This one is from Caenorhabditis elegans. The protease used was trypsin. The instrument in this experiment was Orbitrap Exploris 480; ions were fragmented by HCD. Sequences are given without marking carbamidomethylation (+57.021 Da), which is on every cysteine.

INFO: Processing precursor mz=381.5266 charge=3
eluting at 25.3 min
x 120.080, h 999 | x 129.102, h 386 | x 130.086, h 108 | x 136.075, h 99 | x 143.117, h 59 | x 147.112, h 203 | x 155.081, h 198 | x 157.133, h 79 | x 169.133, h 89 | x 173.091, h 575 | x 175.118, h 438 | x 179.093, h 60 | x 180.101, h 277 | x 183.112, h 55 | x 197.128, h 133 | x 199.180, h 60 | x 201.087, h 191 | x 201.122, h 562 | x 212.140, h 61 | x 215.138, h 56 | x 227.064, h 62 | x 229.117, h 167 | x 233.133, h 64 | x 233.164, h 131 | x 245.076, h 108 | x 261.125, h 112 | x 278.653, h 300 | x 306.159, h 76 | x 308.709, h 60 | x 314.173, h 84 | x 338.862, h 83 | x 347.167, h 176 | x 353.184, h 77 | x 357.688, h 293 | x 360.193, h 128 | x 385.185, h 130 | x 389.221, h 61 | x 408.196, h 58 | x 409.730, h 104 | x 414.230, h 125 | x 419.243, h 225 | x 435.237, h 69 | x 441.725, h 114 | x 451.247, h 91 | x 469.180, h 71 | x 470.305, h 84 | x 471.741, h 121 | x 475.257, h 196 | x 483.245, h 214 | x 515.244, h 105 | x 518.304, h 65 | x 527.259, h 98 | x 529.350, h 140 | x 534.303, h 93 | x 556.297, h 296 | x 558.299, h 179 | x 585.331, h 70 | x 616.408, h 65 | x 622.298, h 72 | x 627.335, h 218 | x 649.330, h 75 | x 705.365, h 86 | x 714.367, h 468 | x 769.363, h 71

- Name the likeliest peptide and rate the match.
  LM[Oxidation]LFM[Oxidation]KGDR
Probability correct: 0.99

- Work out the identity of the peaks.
  imm(F) (120.08), y1 (175.12), y8-CH4SO(2+) (483.25), y4 (475.26), y5-CH4SO (558.30), y3 (347.17), b2-CH4SO (197.13), y6(2+) (385.19), p-CH4SO(3+) (360.19), y7(2+) (441.73), b2 (261.13), y8(2+) (515.24), y7-CH4SO(2+) (409.73), y6-CH4SO (705.37), y6-CH4SO(2+) (353.18), y5 (622.30), y6 (769.36), a2 (233.13), internal M[Oxidation]LF (408.20)